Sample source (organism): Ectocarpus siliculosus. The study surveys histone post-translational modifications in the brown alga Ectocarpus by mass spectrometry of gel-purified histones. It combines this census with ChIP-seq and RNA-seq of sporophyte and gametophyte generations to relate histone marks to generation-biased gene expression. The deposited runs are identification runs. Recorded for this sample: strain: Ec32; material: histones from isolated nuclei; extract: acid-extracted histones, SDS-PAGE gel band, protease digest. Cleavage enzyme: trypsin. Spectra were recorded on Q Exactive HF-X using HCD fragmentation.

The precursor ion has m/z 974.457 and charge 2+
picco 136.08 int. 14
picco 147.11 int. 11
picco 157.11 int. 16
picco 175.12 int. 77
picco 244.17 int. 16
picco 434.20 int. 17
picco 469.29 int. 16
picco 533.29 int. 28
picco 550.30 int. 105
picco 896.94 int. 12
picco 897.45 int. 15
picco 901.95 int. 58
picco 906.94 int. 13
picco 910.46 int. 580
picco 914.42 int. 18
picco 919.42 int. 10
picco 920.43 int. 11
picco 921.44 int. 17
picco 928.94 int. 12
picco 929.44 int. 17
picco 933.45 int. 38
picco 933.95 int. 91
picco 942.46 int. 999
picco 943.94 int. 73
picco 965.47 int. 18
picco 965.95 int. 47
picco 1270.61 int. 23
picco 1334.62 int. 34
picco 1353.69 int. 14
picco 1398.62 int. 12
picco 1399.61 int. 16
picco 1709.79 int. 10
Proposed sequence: RGM[Oxidation]SIM[Oxidation]NSFINDVFER
Confidence: uncertain, 60%
Not ruled out: something else (uncertain, 40%)
Labelled peaks: 157.11: y1-H2O | 175.12: y1 | 434.20: y3-NH3 | 550.30: y4 | 942.46: precursor-CH4SO++ | 965.47: precursor-H2O++ | 965.95: precursor-NH3++ | 1334.62: b12-CH4SO | 1398.62: b12 | 1399.61: b12 iso1 | 1709.79: b15-CH4SO